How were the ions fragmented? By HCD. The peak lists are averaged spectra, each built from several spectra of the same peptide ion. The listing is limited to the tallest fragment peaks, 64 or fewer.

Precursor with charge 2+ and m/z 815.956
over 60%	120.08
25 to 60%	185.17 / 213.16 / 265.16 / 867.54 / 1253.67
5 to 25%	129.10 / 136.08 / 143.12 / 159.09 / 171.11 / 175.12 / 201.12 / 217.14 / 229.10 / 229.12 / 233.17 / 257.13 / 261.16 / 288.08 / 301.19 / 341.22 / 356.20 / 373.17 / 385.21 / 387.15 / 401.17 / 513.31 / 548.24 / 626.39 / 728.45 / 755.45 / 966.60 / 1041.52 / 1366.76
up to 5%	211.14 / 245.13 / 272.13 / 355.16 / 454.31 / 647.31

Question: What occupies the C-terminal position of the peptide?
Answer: V, that is, valine.

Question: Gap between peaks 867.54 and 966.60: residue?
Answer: With a residue mass of 99.07, valine (V) matches the gap of 99.06.

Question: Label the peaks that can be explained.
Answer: imm. F = 120.08; internal LG-CO = 143.12; internal LG = 171.11; a2 = 185.17; internal DL-CO = 201.12; b2 = 213.16; internal DL = 229.12; internal LF-CO = 233.17; internal LF = 261.16; y2 = 265.16; internal VGD = 272.13; internal GDD = 288.08; internal QLV = 341.22; b4 = 385.21; internal VGDD = 387.15; internal GDDL = 401.17; internal IQLV = 454.31; b5 = 513.31; b6 = 626.39; y6-H2O = 647.31; b8 = 867.54; b9 = 966.60; b12 = 1253.67; b13 = 1366.76

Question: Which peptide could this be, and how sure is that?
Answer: VLGDKIQLVGDDLFV, probability 0.99

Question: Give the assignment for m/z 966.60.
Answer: The peak at m/z 966.60 is assigned to b9, which represents the first 9 residues (VLGDKIQLV), charge 1+.

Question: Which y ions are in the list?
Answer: y2.

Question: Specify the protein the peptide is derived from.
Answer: Enolase (eno, P0A6P9), residues 307 to 321.